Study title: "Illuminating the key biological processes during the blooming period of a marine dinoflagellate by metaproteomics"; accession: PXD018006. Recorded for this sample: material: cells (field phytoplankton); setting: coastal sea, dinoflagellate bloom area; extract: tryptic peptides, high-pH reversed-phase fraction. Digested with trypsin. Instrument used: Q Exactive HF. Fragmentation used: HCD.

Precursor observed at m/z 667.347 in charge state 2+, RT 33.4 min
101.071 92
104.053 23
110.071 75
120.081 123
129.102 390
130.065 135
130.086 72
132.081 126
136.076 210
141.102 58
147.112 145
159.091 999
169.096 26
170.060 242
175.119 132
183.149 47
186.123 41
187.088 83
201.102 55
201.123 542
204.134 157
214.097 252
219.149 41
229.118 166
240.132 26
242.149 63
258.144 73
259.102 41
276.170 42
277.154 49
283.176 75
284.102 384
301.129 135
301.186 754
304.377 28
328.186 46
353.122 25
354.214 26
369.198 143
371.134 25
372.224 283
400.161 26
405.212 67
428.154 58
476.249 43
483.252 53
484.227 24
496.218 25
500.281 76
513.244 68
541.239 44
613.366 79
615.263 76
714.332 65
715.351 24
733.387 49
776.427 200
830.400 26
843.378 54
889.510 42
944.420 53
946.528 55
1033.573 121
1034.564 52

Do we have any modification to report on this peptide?
No, nothing to report.

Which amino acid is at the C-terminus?
Lysine, K.

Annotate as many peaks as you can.
147.112 [y_1 +K], 204.134 [y_2 +G], 301.186 [y_3 +P], 372.224 [y_4 +A], 500.281 [y_5 +Q], 613.366 [y_6 +L], 776.427 [y_7 +Y], 889.510 [y_8 +I], 946.528 [y_9 +G], 1033.573 [y_10 +S], 301.129 [b_2 +WN], 129.102 [y_1-H2O], 130.086 [y_1-NH3], 186.123 [y_2-H2O], 283.176 [y_3-H2O], 354.214 [y_4-H2O], 483.252 [y_5-NH3], 284.102 [b_2-NH3], 371.134 [b_3-NH3], 428.154 [b_4-NH3], 541.239 [b_5-NH3], 141.102 [AP-CO internal], 169.096 [AP internal], 240.132 [SGI-H2O internal], 242.149 [LQ internal], 258.144 [SGI internal], 259.102 [NSG internal], 277.154 [IY internal], 405.212 [YLQ internal], 476.249 [YLQA internal], 101.071 [imm. Q], 136.076 [imm. Y], 159.091 [imm. W]

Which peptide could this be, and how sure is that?
WNSGIYLQAPGK
Assignment confidence: 99%